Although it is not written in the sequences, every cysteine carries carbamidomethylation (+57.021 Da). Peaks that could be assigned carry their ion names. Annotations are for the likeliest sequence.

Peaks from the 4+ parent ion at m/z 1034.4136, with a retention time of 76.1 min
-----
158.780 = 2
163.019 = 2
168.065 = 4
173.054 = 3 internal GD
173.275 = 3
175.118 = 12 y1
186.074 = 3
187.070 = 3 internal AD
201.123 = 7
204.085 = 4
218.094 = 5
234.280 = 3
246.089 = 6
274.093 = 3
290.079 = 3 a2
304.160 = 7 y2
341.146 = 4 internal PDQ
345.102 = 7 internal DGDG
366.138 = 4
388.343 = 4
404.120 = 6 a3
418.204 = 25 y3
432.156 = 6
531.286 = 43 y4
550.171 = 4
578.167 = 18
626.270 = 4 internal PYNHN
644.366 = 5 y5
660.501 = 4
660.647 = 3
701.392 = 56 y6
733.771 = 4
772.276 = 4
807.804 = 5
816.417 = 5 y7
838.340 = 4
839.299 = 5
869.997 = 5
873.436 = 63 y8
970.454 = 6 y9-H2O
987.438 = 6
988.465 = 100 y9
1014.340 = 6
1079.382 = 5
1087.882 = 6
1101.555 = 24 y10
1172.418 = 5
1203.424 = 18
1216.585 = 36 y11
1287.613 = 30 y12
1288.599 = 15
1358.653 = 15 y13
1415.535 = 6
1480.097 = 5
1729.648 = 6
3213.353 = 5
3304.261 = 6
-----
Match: [Acetyl]-CDNCPYNHNPDQADTDNNGEGDACAADIDGDGILNER
Posterior probability: 90%
Calculated monoisotopic mass: 4133.5930 Da; Bonds covered: 13 of 36; From protein: Thrombospondin-1 (THBS1, P07996); Observed mass: 4133.625 Da; Stretches of unproven order: C1-C24

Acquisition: Sample organism: Homo sapiens. Sample details: material: monocyte culture supernatant (secretome); method: SDS-PAGE in-gel digest, nanoLC-MS/MS Q Exactive HCD, label-free. The proteins were cleaved with trypsin. Fragmentation = HCD.